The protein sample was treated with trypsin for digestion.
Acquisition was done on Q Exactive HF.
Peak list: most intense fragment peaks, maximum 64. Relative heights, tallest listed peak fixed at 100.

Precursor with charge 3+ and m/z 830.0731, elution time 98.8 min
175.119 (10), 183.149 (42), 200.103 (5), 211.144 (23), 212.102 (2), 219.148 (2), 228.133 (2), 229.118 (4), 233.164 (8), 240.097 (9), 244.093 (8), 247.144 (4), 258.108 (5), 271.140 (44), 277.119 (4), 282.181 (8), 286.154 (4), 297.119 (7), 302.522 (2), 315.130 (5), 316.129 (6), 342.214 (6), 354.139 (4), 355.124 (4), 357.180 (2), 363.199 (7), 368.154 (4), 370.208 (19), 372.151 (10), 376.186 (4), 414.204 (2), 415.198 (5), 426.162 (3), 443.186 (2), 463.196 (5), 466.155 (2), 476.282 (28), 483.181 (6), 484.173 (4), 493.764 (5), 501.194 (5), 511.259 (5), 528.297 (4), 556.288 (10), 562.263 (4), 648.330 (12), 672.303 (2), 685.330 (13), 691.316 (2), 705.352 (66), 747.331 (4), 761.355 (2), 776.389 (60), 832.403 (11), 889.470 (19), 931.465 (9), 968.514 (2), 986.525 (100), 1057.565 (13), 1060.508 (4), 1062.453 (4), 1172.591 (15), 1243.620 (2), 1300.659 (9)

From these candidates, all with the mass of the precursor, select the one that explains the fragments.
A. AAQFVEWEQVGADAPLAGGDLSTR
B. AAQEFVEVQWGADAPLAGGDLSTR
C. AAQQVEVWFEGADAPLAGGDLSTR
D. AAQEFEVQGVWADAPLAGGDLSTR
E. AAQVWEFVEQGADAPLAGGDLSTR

The peptide is AAQVWEFVEQGADAPLAGGDLSTR (E). Matching b and y ions: 15 for A, 14 for B, 15 for C, 13 for D and 20 for E.

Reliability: confident
Fragment assignments: 986.525 [y10] | 705.352 [y7] | 776.389 [y8] | 271.140 [b3] | 183.149 [int. PL-CO] | 476.282 [y4] | 211.144 [int. PL] | 370.208 [b4] | 889.470 [y9] | 1172.591 [y12] | 1057.565 [y11] | 685.330 [b6] | 648.330 [y6] | 832.403 [b7] | 175.119 [y1] | 556.288 [b5] | 372.151 [int. QGAD] | 240.097 [int. EQ-H2O] | 1300.659 [y14] | 931.465 [b8] | 244.093 [int. GAD] | 282.181 [int. APL] | 297.119 [int. EQG-H2O] | 363.199 [y3] | 342.214 [a4] | 316.129 [int. WE] | 463.196 [int. WEF] | 258.108 [int. EQ] | 315.130 [int. EQG] | 415.198 [int. VWE] | 200.103 [int. AQ] | 493.764 [y10++] | 562.263 [int. VWEF] | 286.154 [int. VW] | 229.118 [int. VE] | 1060.508 [b9] | 247.144 [int. FV] | 376.186 [int. EFV] | 277.119 [int. EF] | 219.148 [int. FV-CO] | 1243.620 [y13] | 228.133 [int. QV] | 968.514 [y10-H2O]